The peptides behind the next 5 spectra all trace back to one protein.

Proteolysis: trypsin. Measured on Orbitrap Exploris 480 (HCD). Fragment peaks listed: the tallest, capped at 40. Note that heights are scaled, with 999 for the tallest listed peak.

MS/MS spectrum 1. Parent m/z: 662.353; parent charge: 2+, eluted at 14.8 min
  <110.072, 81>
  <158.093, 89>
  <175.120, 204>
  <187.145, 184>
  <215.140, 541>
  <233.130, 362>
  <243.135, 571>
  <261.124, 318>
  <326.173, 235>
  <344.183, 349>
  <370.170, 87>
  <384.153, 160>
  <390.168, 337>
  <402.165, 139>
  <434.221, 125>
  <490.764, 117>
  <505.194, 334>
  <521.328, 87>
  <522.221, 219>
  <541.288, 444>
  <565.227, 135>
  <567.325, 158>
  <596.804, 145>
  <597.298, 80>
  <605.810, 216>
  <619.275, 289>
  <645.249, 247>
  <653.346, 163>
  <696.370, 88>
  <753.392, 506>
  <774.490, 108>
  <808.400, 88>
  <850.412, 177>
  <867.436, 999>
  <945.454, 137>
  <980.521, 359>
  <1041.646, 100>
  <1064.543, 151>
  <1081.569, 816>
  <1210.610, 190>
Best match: IETLNGETYKR 0.99
Peak assignments:
867.44 y7
1081.57 y9
243.14 b2
215.14 a2
753.39 y6
541.29 y9 2+
980.52 y8
344.18 b3
326.17 b3-H2O
605.81 y10 2+
175.12 y1
1210.61 y10
850.41 y7-NH3
653.35 prec-H2O 2+
567.33 y4
1064.54 y9-NH3
596.80 y10-H2O 2+
402.17 internal NGET
434.22 y7 2+
490.76 y8 2+
158.09 y1-NH3
696.37 y5
597.30 y10-NH3 2+

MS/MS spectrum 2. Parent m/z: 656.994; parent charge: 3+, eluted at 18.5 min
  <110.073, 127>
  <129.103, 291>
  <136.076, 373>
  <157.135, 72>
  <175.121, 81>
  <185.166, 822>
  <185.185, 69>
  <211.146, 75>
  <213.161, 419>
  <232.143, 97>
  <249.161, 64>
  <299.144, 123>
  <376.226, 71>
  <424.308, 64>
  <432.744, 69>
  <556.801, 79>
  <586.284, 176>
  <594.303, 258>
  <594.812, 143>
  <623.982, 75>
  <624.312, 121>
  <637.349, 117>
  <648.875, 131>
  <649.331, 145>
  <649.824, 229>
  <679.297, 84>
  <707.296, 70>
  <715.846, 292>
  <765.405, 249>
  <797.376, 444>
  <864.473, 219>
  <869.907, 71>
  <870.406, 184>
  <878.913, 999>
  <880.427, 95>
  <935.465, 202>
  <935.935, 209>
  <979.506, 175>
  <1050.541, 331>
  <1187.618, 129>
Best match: VLYYDQHADVGANYKGR 0.99
Peak assignments:
878.91 y15 2+
185.17 a2
797.38 y14 2+
213.16 b2
136.08 imm(Y)
1050.54 y10
715.85 y13 2+
594.30 y11 2+
765.41 y7
649.82 y12-NH3 2+
864.47 y8
935.47 y16 2+
870.41 y15-NH3 2+
979.51 y9
649.33 y12-H2O 2+
1187.62 y11
110.07 imm(H)
637.35 y5
232.14 y2
175.12 y1
376.23 b3
869.91 y15-H2O 2+
432.74 y8 2+

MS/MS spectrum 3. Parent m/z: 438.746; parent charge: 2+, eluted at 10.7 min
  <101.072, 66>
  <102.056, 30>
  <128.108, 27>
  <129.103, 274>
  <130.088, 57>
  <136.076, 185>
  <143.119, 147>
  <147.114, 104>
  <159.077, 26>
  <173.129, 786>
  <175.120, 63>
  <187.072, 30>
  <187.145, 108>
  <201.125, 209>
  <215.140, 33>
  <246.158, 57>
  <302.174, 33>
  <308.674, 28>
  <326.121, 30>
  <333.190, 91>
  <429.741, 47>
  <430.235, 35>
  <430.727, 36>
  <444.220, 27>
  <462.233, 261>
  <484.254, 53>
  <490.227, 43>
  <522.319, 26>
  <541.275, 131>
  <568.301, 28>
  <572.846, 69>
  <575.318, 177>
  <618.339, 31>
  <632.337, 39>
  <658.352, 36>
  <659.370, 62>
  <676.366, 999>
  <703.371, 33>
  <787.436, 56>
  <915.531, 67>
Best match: TVTIETGR 0.99
Peak assignments:
676.37 y6
173.13 a2
462.23 y4
201.13 b2
575.32 y5
187.15 internal TI-CO
333.19 y3
175.12 y1
429.74 prec-H2O 2+
658.35 y6-H2O
430.24 prec-NH3 2+
302.17 b3
215.14 internal TI
102.06 imm(E)
444.22 y4-H2O
159.08 internal TG

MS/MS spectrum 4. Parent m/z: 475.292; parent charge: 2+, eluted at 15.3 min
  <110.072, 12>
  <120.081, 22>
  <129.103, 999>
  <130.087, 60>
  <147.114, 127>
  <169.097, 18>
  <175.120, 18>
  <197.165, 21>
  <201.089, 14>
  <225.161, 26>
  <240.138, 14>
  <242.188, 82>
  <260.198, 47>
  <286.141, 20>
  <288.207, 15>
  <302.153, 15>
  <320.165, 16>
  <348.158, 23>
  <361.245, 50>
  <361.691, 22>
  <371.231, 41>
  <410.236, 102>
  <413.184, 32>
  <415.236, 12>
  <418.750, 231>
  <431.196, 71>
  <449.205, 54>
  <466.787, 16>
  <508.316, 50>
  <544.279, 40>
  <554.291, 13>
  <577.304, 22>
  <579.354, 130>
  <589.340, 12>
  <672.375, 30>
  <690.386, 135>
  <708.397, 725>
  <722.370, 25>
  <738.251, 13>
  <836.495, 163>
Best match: LKEAFTIK 0.99
Peak assignments:
129.10 y1-H2O
708.40 y6
418.75 y7 2+
836.50 y7
690.39 b6
579.35 y5
147.11 y1
410.24 y7-NH3 2+
242.19 b2
130.09 y1-NH3
449.21 internal EAFT
361.25 y3
508.32 y4
260.20 y2
371.23 b3
672.38 b6-H2O
225.16 b2-NH3
348.16 internal EAF
120.08 imm(F)
320.17 internal AFT
302.15 internal AFT-H2O
201.09 internal EA
589.34 b5

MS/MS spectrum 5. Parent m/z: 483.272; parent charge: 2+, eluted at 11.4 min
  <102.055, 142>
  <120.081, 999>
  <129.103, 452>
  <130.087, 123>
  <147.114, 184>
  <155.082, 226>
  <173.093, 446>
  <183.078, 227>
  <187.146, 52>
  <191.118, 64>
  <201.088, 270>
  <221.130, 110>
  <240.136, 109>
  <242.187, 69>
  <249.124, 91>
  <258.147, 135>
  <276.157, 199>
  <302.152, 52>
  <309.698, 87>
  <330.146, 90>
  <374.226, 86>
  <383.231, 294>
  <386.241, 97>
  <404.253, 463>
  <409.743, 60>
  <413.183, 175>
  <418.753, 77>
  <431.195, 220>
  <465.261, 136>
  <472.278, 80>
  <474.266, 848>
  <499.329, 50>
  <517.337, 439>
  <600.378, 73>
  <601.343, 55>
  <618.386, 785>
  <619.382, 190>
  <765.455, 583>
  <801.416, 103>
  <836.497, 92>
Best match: EAFTIKEK 0.99
Peak assignments:
120.08 imm(F)
474.27 prec-H2O 2+
618.39 y5
765.46 y6
404.25 y3
129.10 y1-H2O
173.09 a2
517.34 y4
383.23 y6 2+
201.09 b2
183.08 b2-H2O
431.20 b4-H2O
276.16 y2
147.11 y1
102.06 a1
258.15 y2-H2O
130.09 y1-NH3
221.13 internal FT-CO
801.42 b7-H2O
386.24 y3-H2O
836.50 y7
249.12 internal FT
330.15 b3-H2O
309.70 y5 2+
374.23 y6-H2O 2+
472.28 internal TIKE
418.75 y7 2+
600.38 y5-H2O
242.19 internal IK
409.74 y7-H2O 2+
499.33 y4-H2O

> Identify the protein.
Polyribonucleotide nucleotidyltransferase (pnp, A0A4V0YQN0, Solidesulfovibrio carbinolicus).

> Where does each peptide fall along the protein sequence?
TVTIETGR (18-25), LKEAFTIK (258-265), EAFTIKEK (260-267), IETLNGETYKR (371-381), VLYYDQHADVGANYKGR (618-634).

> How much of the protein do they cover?
46 of 749 residues covered (6%).